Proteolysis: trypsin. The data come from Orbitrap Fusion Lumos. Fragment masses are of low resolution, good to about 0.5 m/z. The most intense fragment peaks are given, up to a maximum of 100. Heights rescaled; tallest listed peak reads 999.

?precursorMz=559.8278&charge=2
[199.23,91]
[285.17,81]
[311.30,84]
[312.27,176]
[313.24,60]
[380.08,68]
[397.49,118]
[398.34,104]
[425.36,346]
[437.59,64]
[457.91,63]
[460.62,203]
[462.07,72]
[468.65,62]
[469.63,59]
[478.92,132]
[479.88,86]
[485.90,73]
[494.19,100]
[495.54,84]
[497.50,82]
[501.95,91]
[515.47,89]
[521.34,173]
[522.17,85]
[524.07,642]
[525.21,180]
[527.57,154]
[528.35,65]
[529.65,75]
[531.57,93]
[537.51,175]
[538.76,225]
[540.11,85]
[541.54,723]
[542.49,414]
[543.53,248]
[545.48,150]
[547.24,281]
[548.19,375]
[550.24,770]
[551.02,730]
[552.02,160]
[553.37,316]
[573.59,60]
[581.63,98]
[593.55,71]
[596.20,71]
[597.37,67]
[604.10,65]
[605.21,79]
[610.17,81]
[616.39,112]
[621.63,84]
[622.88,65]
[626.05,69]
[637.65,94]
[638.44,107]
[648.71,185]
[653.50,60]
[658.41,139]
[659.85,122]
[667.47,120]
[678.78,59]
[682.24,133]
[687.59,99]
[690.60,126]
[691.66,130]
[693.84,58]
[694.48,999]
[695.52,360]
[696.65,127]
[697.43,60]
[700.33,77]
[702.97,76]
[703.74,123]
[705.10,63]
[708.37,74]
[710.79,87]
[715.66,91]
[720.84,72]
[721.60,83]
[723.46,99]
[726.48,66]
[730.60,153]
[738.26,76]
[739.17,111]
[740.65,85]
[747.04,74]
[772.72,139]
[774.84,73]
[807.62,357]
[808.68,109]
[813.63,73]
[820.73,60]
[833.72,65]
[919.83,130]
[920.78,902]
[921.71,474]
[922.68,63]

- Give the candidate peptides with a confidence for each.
  VVLLPSSEFK
How sure: probable

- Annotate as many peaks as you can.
  694.48 y_6
920.78 y_8
921.71 y_8+i
695.52 y_6+i
807.62 y_7
425.36 b_4
312.27 b_3
397.49 a_4
808.68 y_7+i
199.23 b_2

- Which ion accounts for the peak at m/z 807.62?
  The ion y_7 accounts for m/z 807.62: the last 7 residues (LPSSEFK), charge 1+.

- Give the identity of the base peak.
  The m/z 694.48 peak is y_6, meaning the last 6 residues (PSSEFK), charge 1+.

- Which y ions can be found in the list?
  y6, y7 and y8.

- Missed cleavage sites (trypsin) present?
  It has none.